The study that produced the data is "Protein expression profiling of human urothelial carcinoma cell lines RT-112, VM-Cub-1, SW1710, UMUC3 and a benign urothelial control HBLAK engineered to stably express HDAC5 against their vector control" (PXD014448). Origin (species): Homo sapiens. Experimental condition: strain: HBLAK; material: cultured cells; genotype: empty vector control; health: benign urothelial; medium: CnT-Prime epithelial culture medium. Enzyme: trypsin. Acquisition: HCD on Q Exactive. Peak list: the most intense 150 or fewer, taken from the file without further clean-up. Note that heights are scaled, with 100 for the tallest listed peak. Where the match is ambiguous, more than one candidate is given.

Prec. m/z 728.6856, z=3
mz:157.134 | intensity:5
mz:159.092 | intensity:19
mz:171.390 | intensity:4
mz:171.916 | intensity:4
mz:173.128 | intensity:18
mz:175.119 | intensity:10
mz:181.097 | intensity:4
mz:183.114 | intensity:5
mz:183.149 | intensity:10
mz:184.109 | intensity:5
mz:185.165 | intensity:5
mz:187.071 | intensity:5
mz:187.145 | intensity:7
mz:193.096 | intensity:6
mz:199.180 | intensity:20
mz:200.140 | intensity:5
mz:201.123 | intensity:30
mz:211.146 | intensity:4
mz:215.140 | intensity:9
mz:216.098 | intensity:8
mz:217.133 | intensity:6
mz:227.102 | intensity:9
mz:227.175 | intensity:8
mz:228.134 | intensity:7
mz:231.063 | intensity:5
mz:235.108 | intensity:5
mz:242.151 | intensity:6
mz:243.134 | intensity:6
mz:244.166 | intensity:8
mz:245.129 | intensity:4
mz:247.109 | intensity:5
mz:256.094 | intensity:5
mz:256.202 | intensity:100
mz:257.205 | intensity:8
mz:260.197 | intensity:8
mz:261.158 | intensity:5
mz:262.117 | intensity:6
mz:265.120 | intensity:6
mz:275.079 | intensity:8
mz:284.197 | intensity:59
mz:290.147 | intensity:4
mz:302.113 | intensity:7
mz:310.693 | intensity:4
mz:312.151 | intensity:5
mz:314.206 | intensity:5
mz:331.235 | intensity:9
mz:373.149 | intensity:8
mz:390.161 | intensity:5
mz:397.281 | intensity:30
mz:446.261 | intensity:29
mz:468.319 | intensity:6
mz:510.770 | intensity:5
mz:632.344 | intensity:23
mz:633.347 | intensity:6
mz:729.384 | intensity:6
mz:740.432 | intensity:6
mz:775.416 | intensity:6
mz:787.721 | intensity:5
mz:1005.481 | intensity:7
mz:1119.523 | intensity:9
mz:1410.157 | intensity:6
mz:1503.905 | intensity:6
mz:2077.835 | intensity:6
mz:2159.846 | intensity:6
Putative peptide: (cam)-LLLAGYDDFNC(cam)NVWDALK (prob. 70%)
Neutral mass: 2183.035 Da
Interpreted peaks: 159.092 imm W, 187.071 int DA, 199.180 int LL-CO, 227.175 int LL, 231.063 int DD, 242.151 int LAG, 256.202 a2+, 257.205 a2+ isotope, 260.197 y2+, 262.117 int FN, 275.079 int NC(cam), 284.197 b2+, 302.113 int WD, 314.206 y3-NH3+, 331.235 y3+, 373.149 int WDA, 397.281 b3+, 446.261 y4+, 468.319 b4+, 632.344 y5+, 633.347 y5+ isotope, 1005.481 y8+, 1119.523 y9+